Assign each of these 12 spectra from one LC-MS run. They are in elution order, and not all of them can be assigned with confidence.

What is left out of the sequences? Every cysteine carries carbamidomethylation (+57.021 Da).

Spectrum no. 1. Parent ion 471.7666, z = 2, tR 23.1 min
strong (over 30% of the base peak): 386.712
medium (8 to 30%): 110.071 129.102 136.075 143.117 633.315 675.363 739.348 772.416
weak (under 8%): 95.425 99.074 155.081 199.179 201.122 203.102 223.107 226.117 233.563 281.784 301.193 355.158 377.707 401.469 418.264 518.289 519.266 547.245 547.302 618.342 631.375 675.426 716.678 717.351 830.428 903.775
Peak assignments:
418.264 y4
547.302 y5 +E
618.342 y6 +A
675.363 y7 +G
772.416 y8 +P
386.712 y8^2
129.102 y1-H2O
377.707 y8-H2O^2
143.117 a2
155.081 int PG
226.117 int PGA
355.158 int PGAE
Assignment: GLPGAEGTLK, probability 0.99

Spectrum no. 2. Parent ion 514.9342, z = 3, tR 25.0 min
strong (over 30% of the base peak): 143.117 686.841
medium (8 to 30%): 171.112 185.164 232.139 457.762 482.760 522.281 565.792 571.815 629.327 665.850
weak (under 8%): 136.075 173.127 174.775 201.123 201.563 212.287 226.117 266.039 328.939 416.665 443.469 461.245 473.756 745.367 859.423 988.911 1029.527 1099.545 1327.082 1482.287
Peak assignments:
457.762 y9^2
522.281 y10^2 +E
571.815 y11^2 +V
629.327 y12^2 +D
686.841 y13^2 +D
171.112 b2 +AV
143.117 a2
Assignment: AVDDVEAGGLVEGRR, probability 0.90

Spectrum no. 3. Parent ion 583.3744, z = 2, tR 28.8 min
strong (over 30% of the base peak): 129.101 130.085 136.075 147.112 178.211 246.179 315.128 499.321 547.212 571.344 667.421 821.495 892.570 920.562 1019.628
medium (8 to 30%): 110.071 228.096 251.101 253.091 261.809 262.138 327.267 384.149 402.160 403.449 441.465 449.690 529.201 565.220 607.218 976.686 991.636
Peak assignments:
147.112 y1 +K
246.179 y2 +V
499.321 y5 +PGV
667.421 b6
821.495 b8 +PG
920.562 b9 +V
1019.628 b10 +V
129.101 y1-H2O
130.085 y1-NH3
892.570 a9
991.636 a10
Assignment: RVQGLLPGVVK, probability 0.90

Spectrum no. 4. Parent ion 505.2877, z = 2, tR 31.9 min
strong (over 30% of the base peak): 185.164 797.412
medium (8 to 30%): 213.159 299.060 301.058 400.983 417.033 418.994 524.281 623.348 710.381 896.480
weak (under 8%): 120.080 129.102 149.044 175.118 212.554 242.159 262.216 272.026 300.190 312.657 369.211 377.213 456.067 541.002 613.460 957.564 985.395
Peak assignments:
175.118 y1 +R
377.213 y3 +TT
524.281 y4 +F
623.348 y5 +V
710.381 y6 +S
797.412 y7 +S
896.480 y8 +V
213.159 b2 +LV
300.190 b3 +S
369.211 b4-H2O
185.164 a2
120.080 immonium F
Assignment: LVSSVFTTR, probability 0.99

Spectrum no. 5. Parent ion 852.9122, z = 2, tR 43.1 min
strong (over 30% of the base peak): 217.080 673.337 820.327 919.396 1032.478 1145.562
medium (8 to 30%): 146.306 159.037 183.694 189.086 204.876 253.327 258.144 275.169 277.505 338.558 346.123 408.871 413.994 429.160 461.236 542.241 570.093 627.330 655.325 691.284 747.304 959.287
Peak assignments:
275.169 y2 +QK
461.236 y4 +AD
691.284 y6 +DD
820.327 y7 +E
919.396 y8 +V
1032.478 y9 +I
1145.562 y10 +L
217.080 b2 +SE
346.123 b3 +E
673.337 b6 +TLL
258.144 y2-NH3
429.160 b4-H2O
542.241 b5-H2O
655.325 b6-H2O
189.086 a2
Assignment: SEETLLIVEDDADQK, probability 0.99

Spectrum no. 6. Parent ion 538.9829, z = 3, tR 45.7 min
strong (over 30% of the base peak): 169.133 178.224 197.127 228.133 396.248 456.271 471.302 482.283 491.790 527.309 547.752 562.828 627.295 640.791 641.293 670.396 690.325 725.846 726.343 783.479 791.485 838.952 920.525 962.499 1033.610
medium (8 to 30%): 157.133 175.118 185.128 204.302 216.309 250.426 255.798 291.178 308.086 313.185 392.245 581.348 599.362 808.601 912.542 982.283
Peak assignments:
175.118 y1 +R
482.283 y4 +AVH
581.348 y5 +V
291.178 y5^2
791.485 y7 +PL
396.248 y7^2
920.525 y8 +E
1033.610 y9 +L
Assignment: SAINPVLEPLVAVHR, probability 0.90
Probable second peptide in the scan: ALSHFGEHSAGWVALAAAGALAQPAKR (5+), giving b2 185.128, y4 471.302, y5 599.362, y6 670.396, y7 783.479

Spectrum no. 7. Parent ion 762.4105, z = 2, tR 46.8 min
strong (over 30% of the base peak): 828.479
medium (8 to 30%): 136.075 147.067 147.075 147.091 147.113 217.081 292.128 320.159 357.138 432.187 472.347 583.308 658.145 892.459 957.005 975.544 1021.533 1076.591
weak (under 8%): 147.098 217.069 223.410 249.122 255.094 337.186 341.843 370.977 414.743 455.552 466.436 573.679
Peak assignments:
147.113 y1 +K
472.347 y4 +LIV
828.479 y8
414.743 y8^2
975.544 y9 +F
1076.591 y10 +T
320.159 b3 +VGY
249.122 int TF
292.128 int YQ
357.138 int PSGD
583.308 int PSGDLI
136.075 immonium Y
Assignment: VGYQTFPSGDLIVK, probability 0.90

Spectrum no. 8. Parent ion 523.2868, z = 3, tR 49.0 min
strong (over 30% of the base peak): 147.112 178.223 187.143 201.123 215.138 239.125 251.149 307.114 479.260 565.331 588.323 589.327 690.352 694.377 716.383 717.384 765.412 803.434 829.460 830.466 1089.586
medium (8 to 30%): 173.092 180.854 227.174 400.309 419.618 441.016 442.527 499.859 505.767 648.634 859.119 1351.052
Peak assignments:
147.112 y1 +K
565.331 y5
694.377 y6 +E
765.412 y7 +A
1089.586 y11
479.260 b4
690.352 b7 +PGG
803.434 b8 +I
201.123 a2
Assignment: DLLHPGGIAETGFIK, probability 0.90

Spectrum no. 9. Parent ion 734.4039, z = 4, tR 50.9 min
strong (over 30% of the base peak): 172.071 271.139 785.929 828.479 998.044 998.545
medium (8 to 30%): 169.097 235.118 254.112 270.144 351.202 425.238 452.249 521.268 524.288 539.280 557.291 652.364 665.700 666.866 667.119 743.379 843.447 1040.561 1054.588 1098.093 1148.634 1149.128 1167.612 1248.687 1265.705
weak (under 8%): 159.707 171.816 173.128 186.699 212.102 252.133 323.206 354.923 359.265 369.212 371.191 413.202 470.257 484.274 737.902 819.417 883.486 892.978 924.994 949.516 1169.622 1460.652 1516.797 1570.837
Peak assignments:
359.265 y3 +LVK
828.479 y8
1040.561 y10 +PD
1265.705 y12 +PK
785.929 y15^2 +PHA
524.288 y15^3
843.447 y16^2 +D
892.978 y17^2 +V
949.516 y18^2 +L
998.044 y19^2 +P
665.700 y19^3
1054.588 y20^2 +I
1098.093 y21^2 +S
1148.634 y22^2 +T
1248.687 y24^2 +TV
666.866 y26^4 +PA
172.071 b2 +NG
271.139 b3 +V
254.112 b3-NH3
169.097 int PA
235.118 int PH
252.133 int PAT-H2O
270.144 int PAT
323.206 int PKP
369.212 int VPAT
413.202 int DPSI
425.238 int PLVD
470.257 int PATVT
557.291 int PATVTS
667.119 y26^4+i
998.545 y19^2+i
1149.128 y22^2+i
Assignment: NGVPATVTSIPLVDPHAPKPDPSIGDLVK, probability 0.99

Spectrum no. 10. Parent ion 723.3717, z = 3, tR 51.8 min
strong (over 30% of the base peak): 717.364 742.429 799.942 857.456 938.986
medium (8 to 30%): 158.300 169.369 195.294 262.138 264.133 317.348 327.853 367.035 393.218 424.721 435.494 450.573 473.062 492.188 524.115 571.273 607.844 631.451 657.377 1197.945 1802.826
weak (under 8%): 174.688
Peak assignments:
607.844 y10^2
657.377 y11^2 +V
742.429 y13^2 +GL
799.942 y14^2 +D
857.456 y15^2 +D
938.986 y16^2 +Y
264.133 a2
717.364 p-H2O^3
Assignment: QYYDDGLVQLDREAITLR, probability 0.90

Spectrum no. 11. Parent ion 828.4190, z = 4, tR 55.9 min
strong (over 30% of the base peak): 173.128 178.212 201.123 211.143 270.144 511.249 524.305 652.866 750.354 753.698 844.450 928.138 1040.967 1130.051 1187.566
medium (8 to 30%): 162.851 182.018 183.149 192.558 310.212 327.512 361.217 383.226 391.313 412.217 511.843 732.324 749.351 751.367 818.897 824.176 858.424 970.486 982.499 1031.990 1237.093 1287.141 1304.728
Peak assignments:
361.217 y3 +SVR
844.450 y8
1304.728 y12
652.866 y12^2
1031.990 y19^2
1130.051 y21^2 +PV
753.698 y21^3
1187.566 y22^2 +D
1237.093 y23^2 +V
928.138 y26^3 +PLV
511.249 b6-H2O
310.212 int PLV
524.305 int PLVVD
Assignment: GLGTEAPLVVDPVCASMHGDPLLHPSALDSVR, probability 0.90

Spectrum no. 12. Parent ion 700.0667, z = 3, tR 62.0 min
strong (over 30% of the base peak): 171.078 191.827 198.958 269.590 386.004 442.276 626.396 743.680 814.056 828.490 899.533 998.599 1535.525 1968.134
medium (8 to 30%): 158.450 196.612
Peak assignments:
442.276 y4
626.396 y6 +AL
828.490 y8 +TT
899.533 y9 +A
998.599 y10 +V
Assignment: TGSVAAAVVASSVVATTALPAVR, probability 0.60

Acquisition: Taxon: Mycolicibacterium smegmatis. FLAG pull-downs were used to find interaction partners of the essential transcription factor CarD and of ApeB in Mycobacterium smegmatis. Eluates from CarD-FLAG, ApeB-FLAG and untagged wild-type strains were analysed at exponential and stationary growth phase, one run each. Sample details: material: cells; genotype: CarD-FLAG; treatment: anhydrotetracycline induction; dose: 1 ng/mL anhydrotetracycline; time: stationary phase (24 h); medium: Middlebrook 7H9 with 0.2% glycerol and 0.05% Tween 80; extract: anti-FLAG immunoprecipitation eluate. For digestion, trypsin was used. Acquired on Orbitrap Fusion Lumos with HCD.